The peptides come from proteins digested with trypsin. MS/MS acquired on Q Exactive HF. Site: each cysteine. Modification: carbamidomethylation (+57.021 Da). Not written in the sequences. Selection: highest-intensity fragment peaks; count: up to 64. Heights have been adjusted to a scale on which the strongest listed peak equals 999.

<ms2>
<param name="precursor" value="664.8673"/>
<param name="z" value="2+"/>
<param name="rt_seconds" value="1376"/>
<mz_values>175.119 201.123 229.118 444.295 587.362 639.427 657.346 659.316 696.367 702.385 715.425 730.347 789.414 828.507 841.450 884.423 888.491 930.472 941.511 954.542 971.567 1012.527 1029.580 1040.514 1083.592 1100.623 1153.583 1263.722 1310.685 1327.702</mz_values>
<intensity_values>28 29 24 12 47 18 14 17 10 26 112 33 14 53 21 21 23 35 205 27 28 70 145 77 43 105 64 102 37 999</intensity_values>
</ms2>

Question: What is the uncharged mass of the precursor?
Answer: 1327.720 Da = 2 × (m/z − 1.00728).

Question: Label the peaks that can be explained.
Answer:
y1 175.12
y5 587.36
y6 715.43
y7 828.51
y9 1029.58
y10 1100.62
b2 229.12
y10-NH3 1083.59
a2 201.12

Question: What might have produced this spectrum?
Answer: DLASNIQGNLKR [99%]